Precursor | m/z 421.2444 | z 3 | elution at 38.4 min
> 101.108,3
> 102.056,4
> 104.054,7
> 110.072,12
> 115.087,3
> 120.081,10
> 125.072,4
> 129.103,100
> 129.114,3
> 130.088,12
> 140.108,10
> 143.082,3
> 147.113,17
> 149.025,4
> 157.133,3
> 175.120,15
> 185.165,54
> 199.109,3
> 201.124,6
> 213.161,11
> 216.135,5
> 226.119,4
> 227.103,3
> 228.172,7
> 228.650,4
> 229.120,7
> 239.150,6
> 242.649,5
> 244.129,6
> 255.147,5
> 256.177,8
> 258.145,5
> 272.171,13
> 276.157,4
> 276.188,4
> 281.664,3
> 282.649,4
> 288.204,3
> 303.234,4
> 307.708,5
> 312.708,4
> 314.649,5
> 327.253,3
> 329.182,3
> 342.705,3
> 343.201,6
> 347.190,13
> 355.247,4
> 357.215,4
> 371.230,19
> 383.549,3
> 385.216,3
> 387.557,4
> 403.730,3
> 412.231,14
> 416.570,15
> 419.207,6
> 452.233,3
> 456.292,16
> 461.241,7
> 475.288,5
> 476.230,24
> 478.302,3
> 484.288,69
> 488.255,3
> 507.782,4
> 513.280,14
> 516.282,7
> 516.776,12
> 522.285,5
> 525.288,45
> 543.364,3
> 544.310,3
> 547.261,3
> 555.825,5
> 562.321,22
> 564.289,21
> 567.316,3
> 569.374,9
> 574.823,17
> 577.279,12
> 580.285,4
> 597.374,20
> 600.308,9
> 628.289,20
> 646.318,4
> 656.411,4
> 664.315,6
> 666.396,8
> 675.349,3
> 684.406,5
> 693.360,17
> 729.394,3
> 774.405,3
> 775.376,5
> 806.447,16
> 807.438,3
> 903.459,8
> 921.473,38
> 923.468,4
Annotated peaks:
  147.11 y1 +K
  276.16 y2 +E
  347.19 y3 +A
  475.29 y4 +K
  562.32 y5 +S
  281.66 y5^2
  693.36 y6 +M
  806.45 y7 +L
  403.73 y7^2
  921.47 y8 +D
  461.24 y8^2
  525.29 y9^2 +K
  574.82 y10^2 +V
  383.55 y10^3
  213.16 b2 +IV
  129.10 y1-18
  130.09 y1-17
  258.15 y2-18
  329.18 y3-18
  544.31 y5-18
  675.35 y6-18
  903.46 y8-18
  452.23 y8-18^2
  516.28 y9-18^2
  516.78 y9-17^2
  385.22 b7-18^2
  185.17 a2
  343.20 int VKD
  357.22 int KDL
  488.26 int KDLM
  101.11 imm K
  102.06 imm E
  104.05 imm M
Leading candidate: IVKDLMSKAEK (99%)
Modifications: none; Molecular formula: C55H100N14O17S; Monoisotopic mass: 1260.7112 Da; Precursor mass error: +0.2 ppm; Explained intensity: 46%; Protein: Phosphoglycerate kinase 1 (PGK1, P00558); Residues: 265-275; Protein's organism: Homo sapiens

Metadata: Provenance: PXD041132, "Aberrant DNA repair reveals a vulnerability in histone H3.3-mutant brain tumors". The sample derives from Homo sapiens. Experimental condition: strain: U2OS; material: cells (histone gel bands from total extract). The digestion used trypsin. The instrument in this experiment was Q Exactive HF; ions were fragmented by HCD.